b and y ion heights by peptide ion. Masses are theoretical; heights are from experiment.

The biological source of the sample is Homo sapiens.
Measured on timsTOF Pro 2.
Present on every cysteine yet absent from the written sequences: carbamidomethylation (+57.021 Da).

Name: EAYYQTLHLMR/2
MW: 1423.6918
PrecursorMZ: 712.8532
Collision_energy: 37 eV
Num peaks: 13
201.087 15 b2
306.159 28 y2
364.150 40 b3
419.243 49 y3
527.214 15 b4
556.302 100 y4
655.272 37 b5
669.386 35 y5
756.320 20 b6
770.434 81 y6
898.493 33 y7
1061.556 38 y8
1224.619 17 y9

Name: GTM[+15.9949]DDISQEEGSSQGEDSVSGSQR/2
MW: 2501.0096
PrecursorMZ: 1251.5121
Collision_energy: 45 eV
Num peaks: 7
390.210 100 y3
534.263 61 y5
536.166 75 b5
649.250 84 b6
720.363 25 y7
864.340 64 b8
1638.684 75 y16

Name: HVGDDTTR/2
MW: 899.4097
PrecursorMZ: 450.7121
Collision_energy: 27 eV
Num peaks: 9
377.214 21 y3
409.183 6 b4
492.241 24 y4
524.210 29 b5
607.268 20 y5
625.258 7 b6
664.290 100 y6
726.305 16 b7
763.358 33 y7

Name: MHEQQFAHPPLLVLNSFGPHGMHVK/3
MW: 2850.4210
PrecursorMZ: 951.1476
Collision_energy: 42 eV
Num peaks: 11
269.107 100 b2
398.149 47 b3
553.745 91 b9(2+)
571.302 17 y5
654.266 79 b5
658.814 72 b11(2+)
768.411 34 y14(2+)
805.414 22 y7
878.454 74 b15(2+)
922.006 38 y17(2+)
1009.431 45 b8

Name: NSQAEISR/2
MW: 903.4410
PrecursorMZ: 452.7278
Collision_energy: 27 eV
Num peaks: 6
330.141 93 b3
375.235 51 y3
504.278 100 y4
575.315 26 y5
703.373 49 y6
790.405 86 y7

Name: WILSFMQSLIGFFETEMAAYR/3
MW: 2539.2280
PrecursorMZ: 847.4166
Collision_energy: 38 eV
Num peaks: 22
300.171 72 b2
338.182 58 y2
409.219 68 y3
413.255 31 b3
480.257 64 y4
500.287 13 b4
559.253 35 y9(2+)
611.297 96 y5
632.787 85 y10(2+)
647.355 29 b5
717.840 63 y12(2+)
740.340 42 y6
774.382 64 y13(2+)
778.396 59 b6
841.387 100 y7
906.454 63 b7
970.430 46 y8
993.486 28 b8
1106.570 14 b9
1117.498 58 y9
1276.676 33 b11
1321.588 27 y11

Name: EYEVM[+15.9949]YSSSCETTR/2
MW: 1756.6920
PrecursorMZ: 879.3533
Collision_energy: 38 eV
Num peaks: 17
276.167 9 y2
293.113 43 b2
377.214 100 y3
422.156 86 b3
506.257 21 y4
521.224 45 b4
666.288 51 y5
668.260 20 b5
753.320 9 y6
831.323 31 b6
840.352 43 y7
918.355 24 b7
927.384 34 y8
1005.387 21 b8
1090.447 24 y9
1092.419 78 b9
1237.482 21 y10

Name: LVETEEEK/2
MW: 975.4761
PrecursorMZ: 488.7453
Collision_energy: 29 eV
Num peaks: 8
213.160 56 b2
342.202 39 b3
405.198 32 y3
534.241 42 y4
572.293 18 b5
635.288 38 y5
764.331 100 y6
863.399 32 y7

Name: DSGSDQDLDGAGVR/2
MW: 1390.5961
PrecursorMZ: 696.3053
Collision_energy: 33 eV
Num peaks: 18
260.088 46 b3
331.209 44 y3
347.120 51 b4
402.246 22 y4
459.267 32 y5
462.147 97 b5
574.294 87 y6
590.205 38 b6
687.378 58 y7
705.232 11 b7
802.405 100 y8
818.316 11 b8
930.464 24 y9
933.343 11 b9
990.365 12 b10
1045.491 38 y10
1132.523 35 y11
1189.544 22 y12

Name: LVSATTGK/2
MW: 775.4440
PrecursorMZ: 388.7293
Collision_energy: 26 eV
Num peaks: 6
213.160 29 b2
305.182 21 y3
406.230 40 y4
477.267 34 y5
564.299 100 y6
663.367 35 y7

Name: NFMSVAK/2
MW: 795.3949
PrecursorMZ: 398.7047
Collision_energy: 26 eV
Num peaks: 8
218.150 48 y2
262.119 33 b2
317.218 64 y3
393.159 8 b3
404.250 71 y4
535.291 100 y5
579.260 32 b5
682.359 71 y6

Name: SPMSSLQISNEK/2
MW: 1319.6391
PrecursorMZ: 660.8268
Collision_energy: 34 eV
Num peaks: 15
276.155 53 y2
316.133 17 b3
390.198 38 y3
403.165 58 b4
477.230 100 y4
490.197 58 b5
590.314 73 y5
603.281 39 b6
718.373 41 y6
731.339 16 b7
831.457 39 y7
844.423 33 b8
918.489 56 y8
1005.521 38 y9
1045.498 52 b10